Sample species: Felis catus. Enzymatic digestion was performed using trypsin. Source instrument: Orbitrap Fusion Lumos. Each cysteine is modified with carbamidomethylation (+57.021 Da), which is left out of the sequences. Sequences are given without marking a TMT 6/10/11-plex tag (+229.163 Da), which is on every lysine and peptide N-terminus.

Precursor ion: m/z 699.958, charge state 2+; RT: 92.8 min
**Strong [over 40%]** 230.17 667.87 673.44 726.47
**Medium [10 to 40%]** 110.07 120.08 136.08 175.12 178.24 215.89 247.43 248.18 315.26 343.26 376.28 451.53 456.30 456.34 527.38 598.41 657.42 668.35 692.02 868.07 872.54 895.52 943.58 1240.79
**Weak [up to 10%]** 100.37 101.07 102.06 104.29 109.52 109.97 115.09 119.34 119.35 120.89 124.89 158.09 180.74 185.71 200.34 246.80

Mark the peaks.
- 376.28: y1
- 673.44: y4
- 872.54: y6
- 943.58: y7
- 343.26: b1
- 456.34: b2
- 527.38: b3
- 598.41: b4
- 726.47: b5
- 315.26: a1
- 101.07: imm(Q)
- 230.17: whole tag

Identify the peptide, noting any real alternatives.
LLAAQPLSK
Match probability: 0.99

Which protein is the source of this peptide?
procollagen galactosyltransferase (COLGALT1, A0ABI7YDW3), residues 510 to 518.